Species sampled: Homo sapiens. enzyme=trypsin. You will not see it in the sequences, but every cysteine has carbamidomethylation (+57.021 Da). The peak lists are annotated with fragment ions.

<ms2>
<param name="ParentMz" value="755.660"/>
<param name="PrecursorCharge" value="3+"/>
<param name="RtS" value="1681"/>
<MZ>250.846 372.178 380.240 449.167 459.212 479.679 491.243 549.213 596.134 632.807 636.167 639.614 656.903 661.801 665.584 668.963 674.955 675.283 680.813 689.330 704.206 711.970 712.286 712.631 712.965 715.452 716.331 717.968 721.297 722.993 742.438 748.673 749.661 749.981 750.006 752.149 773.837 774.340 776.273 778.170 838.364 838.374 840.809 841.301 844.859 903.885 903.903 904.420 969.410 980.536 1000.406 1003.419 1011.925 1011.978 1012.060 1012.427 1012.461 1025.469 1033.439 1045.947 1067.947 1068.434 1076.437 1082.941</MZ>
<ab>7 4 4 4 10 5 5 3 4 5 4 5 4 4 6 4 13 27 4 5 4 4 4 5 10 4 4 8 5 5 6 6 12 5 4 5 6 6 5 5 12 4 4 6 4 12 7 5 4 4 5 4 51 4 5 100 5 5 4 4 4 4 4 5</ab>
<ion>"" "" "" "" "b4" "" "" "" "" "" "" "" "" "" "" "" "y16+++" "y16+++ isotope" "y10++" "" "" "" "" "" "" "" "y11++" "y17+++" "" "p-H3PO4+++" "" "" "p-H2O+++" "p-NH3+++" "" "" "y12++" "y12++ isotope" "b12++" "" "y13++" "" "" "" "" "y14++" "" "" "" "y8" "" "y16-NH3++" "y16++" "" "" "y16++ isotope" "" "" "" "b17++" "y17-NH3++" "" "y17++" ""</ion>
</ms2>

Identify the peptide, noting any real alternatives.
LESEMEDAY[+79.9663]HEHQANLLR - 0.99